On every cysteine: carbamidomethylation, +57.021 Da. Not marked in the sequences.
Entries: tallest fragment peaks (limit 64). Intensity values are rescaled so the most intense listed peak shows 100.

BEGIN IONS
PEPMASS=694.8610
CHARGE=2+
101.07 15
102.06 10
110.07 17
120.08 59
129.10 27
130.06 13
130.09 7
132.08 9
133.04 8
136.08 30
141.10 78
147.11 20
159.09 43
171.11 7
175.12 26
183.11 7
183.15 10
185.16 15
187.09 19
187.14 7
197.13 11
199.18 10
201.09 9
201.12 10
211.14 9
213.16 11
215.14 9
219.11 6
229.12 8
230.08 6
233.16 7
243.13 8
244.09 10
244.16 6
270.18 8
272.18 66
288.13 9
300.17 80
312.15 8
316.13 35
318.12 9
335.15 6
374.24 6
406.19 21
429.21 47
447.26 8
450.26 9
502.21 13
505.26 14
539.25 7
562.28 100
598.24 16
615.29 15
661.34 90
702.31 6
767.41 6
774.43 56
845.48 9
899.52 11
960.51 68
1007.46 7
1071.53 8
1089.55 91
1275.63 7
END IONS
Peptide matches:
  IWEWLVGVACR (confidence 99%)
Mods: only the fixed ones
Precursor mass error: +0.3 ppm
Cleavages seen: 10 of 10
Protein: Zinc finger ZZ-type and EF-hand domain-containing protein 1 (ZZEF1, O43149)
Organism: Homo sapiens
Ions assigned:
ion	m/z
Imm-E	102.06
Imm-C(cam)	133.04
Imm-W	159.09
int. VA	171.11
y1+	175.12
int. LV-CO	185.16
int. LV	213.16
int. LVG	270.18
a2+	272.18
int. WE-CO	288.13
b2+	300.17
int. WE	316.13
y2-NH3+	318.12
y2+	335.15
y3+	406.19
b3+	429.21
int. WEW	502.21
y4+	505.26
y5+	562.28
b4+	615.29
y6+	661.34
y7+	774.43
y8+	960.51
y9-H2O+	1071.53
y9+	1089.55
y10+	1275.63

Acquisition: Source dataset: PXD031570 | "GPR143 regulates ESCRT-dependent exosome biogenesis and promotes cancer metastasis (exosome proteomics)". Species: Homo sapiens. Experimental condition: strain: MCF7; material: exosomes. What were the spectra measured on? Q Exactive.